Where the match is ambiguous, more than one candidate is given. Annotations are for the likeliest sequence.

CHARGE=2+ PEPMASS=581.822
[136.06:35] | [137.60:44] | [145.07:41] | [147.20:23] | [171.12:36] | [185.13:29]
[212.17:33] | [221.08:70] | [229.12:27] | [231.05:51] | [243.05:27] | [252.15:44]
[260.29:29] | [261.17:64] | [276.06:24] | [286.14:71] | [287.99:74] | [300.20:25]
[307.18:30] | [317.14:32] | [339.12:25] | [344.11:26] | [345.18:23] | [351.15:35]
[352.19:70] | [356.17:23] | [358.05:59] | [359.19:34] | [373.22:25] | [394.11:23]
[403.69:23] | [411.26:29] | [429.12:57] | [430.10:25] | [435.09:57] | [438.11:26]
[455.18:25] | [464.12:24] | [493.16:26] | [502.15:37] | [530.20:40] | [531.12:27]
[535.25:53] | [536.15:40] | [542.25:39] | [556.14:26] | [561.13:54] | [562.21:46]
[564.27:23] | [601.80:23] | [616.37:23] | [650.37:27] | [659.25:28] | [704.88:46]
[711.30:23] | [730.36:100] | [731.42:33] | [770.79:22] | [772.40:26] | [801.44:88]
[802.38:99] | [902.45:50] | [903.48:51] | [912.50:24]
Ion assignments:
147.20 y1 +K
260.29 y2 +I
373.22 y3 +I
502.15 y4 +E
730.36 y6 +DL
801.44 y7 +A
902.45 y8 +T
261.17 b2 +[Acetyl]-AF
903.48 b8
356.17 y3-NH3
344.11 b3-H2O
772.40 b7-H2O
243.05 b2-H2O or y2-NH3
731.42 y6 isotope
Sequences that fit: {"[Acetyl]-AFTADLEIIK": "99%"}
Chemical formula: C54H87N11O17
Backbone bonds with an ion: 7 of 9
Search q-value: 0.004
Source protein: Anti-sigma factor antagonist (Tery_5015, Q10UZ7)
Precursor neutral mass: 1161.629 Da

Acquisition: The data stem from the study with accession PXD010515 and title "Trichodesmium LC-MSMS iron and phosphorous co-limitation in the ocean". The analysed material came from Trichodesmium erythraeum IMS101. The digesting enzyme was trypsin. Run on Orbitrap Fusion. Fragment m/z values are accurate only to about 0.5.